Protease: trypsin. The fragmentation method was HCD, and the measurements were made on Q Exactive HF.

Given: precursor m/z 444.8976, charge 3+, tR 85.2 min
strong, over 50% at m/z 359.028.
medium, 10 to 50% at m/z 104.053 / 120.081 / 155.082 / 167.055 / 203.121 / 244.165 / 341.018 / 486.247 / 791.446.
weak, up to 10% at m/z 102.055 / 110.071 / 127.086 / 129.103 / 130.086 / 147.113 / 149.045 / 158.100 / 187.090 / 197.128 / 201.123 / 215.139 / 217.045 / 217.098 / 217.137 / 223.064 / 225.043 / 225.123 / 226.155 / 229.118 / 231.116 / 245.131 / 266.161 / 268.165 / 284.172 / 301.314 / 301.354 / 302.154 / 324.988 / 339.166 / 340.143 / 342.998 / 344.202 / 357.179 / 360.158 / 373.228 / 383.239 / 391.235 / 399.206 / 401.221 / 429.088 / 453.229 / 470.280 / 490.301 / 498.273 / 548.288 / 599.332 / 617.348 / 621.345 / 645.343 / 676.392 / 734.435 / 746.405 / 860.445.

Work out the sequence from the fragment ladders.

For the precursor at m/z 444.8976 in charge state 3+, the neutral mass is 1331.671 Da.

y-ion ladder, read starting at the C-terminus, from H2O plus a proton (19.018):
y1 147.113: +128.095 = K
y2 284.172: +137.059 = H
y3 383.239: +99.067 = V
y4 486.247: +103.008 = C
y5 599.332: +113.085 = L/I
y6 746.405: +147.073 = F
y7 860.445: +114.040 = N
From: last y ion; to: whole peptide (MH+); difference: 472.23 = unidentified residues

b series read N-terminus first; origin at a proton (1.007):
b2 231.116: +230.109 = possibly E + T, or M + V
b3 360.158: +129.042 = E

Joining the ladders at b 360.158 and y 860.445: 113.08 = L/I

Together the steps give <230.109>ELNFLCVHK, with each open stretch written as its mass. L = Leu or Ile.

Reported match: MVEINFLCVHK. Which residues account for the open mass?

Gap 230.109 -> MV (230.109)
The whole peptide comes to 1331.673 Da, against 1331.671 measured.

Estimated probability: 99%
Marked peaks:
| m/z | ion |
|---|---|
| 147.113 | y1 |
| 284.172 | y2 |
| 383.239 | y3 |
| 486.247 | y4 |
| 599.332 | y5 |
| 746.405 | y6 |
| 860.445 | y7 |
| 401.221 | y10^3 |
| 231.116 | b2 |
| 360.158 | b3 |
| 129.103 | y1-18 |
| 130.086 | y1-17 |
| 266.161 | y2-18 |
| 203.121 | a2 |
| 339.166 | int(EIN-18) |
| 340.143 | int(CVH) |
| 357.179 | int(EIN) |
| 453.229 | int(LCVH) |
| 102.055 | Imm-E |
| 104.053 | Imm-M |
| 110.071 | Imm-H |
| 120.081 | Imm-F |